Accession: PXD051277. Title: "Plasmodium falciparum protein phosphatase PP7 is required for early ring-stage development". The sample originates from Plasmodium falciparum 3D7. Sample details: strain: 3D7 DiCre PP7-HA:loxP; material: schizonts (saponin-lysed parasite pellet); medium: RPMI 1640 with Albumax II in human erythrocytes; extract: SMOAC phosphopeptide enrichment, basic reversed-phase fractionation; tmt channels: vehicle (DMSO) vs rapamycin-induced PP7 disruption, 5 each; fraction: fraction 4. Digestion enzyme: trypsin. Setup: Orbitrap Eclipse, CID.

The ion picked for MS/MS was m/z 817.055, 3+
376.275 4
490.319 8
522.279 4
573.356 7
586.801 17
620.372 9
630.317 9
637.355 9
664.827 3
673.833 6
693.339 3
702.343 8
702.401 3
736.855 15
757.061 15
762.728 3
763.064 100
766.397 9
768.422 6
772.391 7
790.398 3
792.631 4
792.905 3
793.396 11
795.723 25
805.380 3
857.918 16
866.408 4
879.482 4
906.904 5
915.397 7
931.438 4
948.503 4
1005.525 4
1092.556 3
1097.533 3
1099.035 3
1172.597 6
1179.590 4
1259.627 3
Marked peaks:
376.275: y1
490.319: y2
522.279: b6++
573.356: y3-CH4SO
586.801: b7++
620.372: b3
630.317: b8++
637.355: y3
664.827: b9-H2O++
673.833: b9++
693.339: b10-H2O++
702.343: b10++
702.401: y4-CH4SO
736.855: b11-H3PO4++
766.397: y4
793.396: b12-H3PO4++
795.723: precursor-CH4SO+++
857.918: b13-H3PO4++
866.408: y13-H3PO4++
879.482: y5
906.904: b13++
915.397: y13++
931.438: b14-H3PO4++
948.503: y6-H3PO4
1005.525: y7-H3PO4
1092.556: y8-H3PO4
1172.597: b7
1179.590: y9-H3PO4
1259.627: b8
Proposed sequence: [TMT6plex]-RAYPYYESSGS[Phospho]LEM[Oxidation]NK[TMT6plex]
Confidence in the match: 0.80
Could also be: [TMT6plex]-RAYPYYESS[Phospho]GSLEM[Oxidation]NK[TMT6plex] 0.15
The peaks do not settle the modification site.
From protein: Phosphoinositide-binding protein, putative (PF3D7_0704400, Q8IC26)
Residues: 739-754
Organism: Plasmodium falciparum
Measured neutral mass: 2448.143 Da